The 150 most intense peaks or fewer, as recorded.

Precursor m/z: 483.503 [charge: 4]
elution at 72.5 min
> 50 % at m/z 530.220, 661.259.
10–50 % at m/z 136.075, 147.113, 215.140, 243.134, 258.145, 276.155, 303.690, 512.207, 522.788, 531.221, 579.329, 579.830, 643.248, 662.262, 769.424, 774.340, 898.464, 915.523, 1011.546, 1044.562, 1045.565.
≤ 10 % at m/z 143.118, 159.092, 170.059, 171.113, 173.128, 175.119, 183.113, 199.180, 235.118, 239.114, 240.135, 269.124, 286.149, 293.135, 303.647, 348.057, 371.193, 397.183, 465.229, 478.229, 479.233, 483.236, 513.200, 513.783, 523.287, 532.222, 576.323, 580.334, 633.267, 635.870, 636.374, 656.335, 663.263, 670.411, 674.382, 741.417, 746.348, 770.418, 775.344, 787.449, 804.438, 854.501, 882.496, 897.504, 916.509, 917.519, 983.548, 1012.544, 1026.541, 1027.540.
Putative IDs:
1) EREDMIIEQIREIEK (secure, 99%)
Modifications: none
Calculated monoisotopic mass: 1929.9830 Da
Intensity explained: 68%
Backbone bonds with an ion: 9 of 14
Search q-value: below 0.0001
Source protein: Glycine--tRNA ligase beta subunit (glyS, Q8CWY5)
Residues: 217-231
Neutral mass: 1929.983 Da
Peak annotations: 147.11 [y1] | 215.14 [int IE-CO] | 243.13 [int IE] | 258.15 [y2-H2O] | 269.12 [b2-NH3] | 276.16 [y2] | 286.15 [b2] | 371.19 [int IEQ] | 397.18 [b3-H2O] | 512.21 [b4-H2O] | 513.78 [y8-H2O²⁺] | 522.79 [y8²⁺] | 523.29 [y8²⁺ isotope] | 530.22 [b4] | 531.22 [b4 isotope] | 532.22 [b4 2nd isotope] | 579.33 [y9²⁺] | 579.83 [y9²⁺ isotope] | 580.33 [y9²⁺ 2nd isotope] | 633.27 [a5] | 635.87 [y10²⁺] | 643.25 [b5-H2O] | 661.26 [b5] | 662.26 [b5 isotope] | 663.26 [b5 2nd isotope] | 674.38 [y5] | 746.35 [a6] | 774.34 [b6] | 775.34 [b6 isotope] | 915.52 [y7] | 1027.54 [y8-NH3] | 1044.56 [y8] | 1045.57 [y8 isotope]

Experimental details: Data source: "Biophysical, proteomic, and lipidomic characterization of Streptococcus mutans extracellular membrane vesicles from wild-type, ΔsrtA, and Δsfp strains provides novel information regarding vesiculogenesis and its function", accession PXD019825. The sample originates from Streptococcus mutans serotype C. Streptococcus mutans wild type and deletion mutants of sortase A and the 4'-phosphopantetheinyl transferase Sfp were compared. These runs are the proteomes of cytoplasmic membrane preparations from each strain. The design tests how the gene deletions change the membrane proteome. The sample: material: cytoplasmic membrane; medium: Terleckyj defined medium; genotype: wild type. Proteolysis was carried out with trypsin. Tandem mass spectra were obtained on Q Exactive HF.